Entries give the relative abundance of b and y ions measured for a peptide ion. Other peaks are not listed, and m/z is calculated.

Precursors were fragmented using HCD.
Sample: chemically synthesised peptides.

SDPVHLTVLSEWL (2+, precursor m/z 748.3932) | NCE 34
132.102 19 y1
203.066 10 b2
300.119 7 b3
318.181 100 y2
399.187 4 b4
481.769 3 b9²⁺
525.285 5 b10²⁺
536.246 57 b5
589.806 3 b11²⁺
649.330 76 b6
682.846 2 b12²⁺
750.378 57 b7
849.446 69 b8
962.531 71 b9
1049.563 19 b10
1097.599 2 y9
1178.605 47 b11
1364.684 4 b12

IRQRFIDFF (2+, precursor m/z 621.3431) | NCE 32
166.086 8 y1
270.192 2 b2
277.680 3 b4²⁺
313.155 6 y2
351.214 3 b5²⁺
398.251 1 b3
407.756 3 b6²⁺
465.269 100 b7²⁺
538.804 4 b8²⁺
554.352 1 b4
564.801 2 y8²⁺
844.435 1 y6
972.494 5 y7

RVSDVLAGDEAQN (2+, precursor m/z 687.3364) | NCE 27
133.061 50 y1
256.177 3 b2
261.119 52 y2
332.156 15 y3
335.698 3 b6²⁺
343.209 3 b3
371.216 12 b7²⁺
399.727 3 b8²⁺
457.241 19 b9²⁺
458.236 21 b4
461.199 5 y4
521.762 62 b10²⁺
557.304 66 b5
621.310 11 b12²⁺
633.247 12 y6
670.388 82 b6
704.285 15 y7
741.425 86 b7
798.447 22 b8
817.369 9 y8
913.474 52 b9
1042.516 90 b10
1113.553 100 b11
1241.612 40 b12

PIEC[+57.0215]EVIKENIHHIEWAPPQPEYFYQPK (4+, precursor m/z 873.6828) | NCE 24
147.113 2 y1
211.144 4 b2
244.166 5 y2
372.224 2 y3
535.287 3 y4
536.261 45 y8²⁺
614.645 2 b15³⁺
648.817 1 y10²⁺
676.672 3 b16³⁺
677.332 3 y16³⁺
682.356 3 y5
697.343 70 y11²⁺
700.351 21 b17³⁺
728.328 3 b6
731.872 3 b12²⁺
732.702 26 b18³⁺
732.862 2 y12²⁺
765.053 3 b19³⁺
798.727 4 y19³⁺
800.401 3 b13²⁺
807.739 9 b20³⁺
841.412 4 b7
845.419 11 y6
856.943 4 b14²⁺
921.464 10 b15²⁺
974.462 3 y7
1014.504 10 b16²⁺
1015.494 6 y16²⁺
1050.023 100 b17²⁺
1051.515 18 y25³⁺
1071.515 59 y8
1098.549 2 b18²⁺
1098.550 2 b9
1211.105 21 b20²⁺
1212.593 7 b10
1296.626 7 y10
1393.679 3 y11

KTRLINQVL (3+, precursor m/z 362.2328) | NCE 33
132.102 100 y1
230.150 1 b2
231.170 5 y2
250.171 3 b4²⁺
306.713 15 b5²⁺
363.735 72 b6²⁺
386.251 12 b3
427.764 20 b7²⁺
499.335 10 b4
612.419 31 b5
699.440 4 y6
726.462 78 b6
854.521 27 b7

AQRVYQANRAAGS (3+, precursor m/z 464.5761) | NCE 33
106.050 32 y1
163.071 22 y2
178.606 3 b3²⁺
200.103 9 b2
228.140 2 b4²⁺
234.108 1 y3
305.146 1 y4
309.672 8 b5²⁺
356.204 20 b3
373.701 7 b6²⁺
409.219 2 b7²⁺
455.272 30 b4
461.247 10 y5
518.762 1 y10²⁺
544.291 24 b9²⁺
575.290 49 y6
579.810 23 b10²⁺
596.813 39 y11²⁺
615.329 35 b11²⁺
618.336 44 b5
643.839 63 b12²⁺
646.327 100 y7
660.842 26 y12²⁺
746.394 14 b6
774.385 22 y8
817.432 2 b7
931.474 1 b8
937.449 3 y9
1036.517 1 y10

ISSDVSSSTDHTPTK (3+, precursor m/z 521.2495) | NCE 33
147.113 36 y1
201.123 43 b2
345.213 38 y3
530.749 75 y10²⁺
580.283 40 y11²⁺
637.797 28 y12²⁺
681.313 69 y13²⁺
724.829 100 y14²⁺
799.394 19 y7
886.427 27 y8
973.458 31 y9
1060.491 98 y10

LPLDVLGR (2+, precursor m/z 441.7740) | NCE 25
175.119 1 y1
211.144 11 b2
232.140 2 y2
324.228 2 b3
336.706 1 y6²⁺
345.224 3 y3
385.232 100 y7²⁺
439.255 2 b4
444.293 5 y4
538.324 1 b5
559.320 14 y5
651.408 1 b6
672.404 17 y6
769.457 9 y7

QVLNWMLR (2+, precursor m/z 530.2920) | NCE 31
175.119 15 y1
228.134 22 b2
288.203 13 y2
303.165 1 y4²⁺
341.218 3 b3
360.187 1 y5²⁺
416.729 1 y6²⁺
419.243 28 y3
605.323 42 y4
719.366 59 y5
832.450 100 y6
931.518 10 y7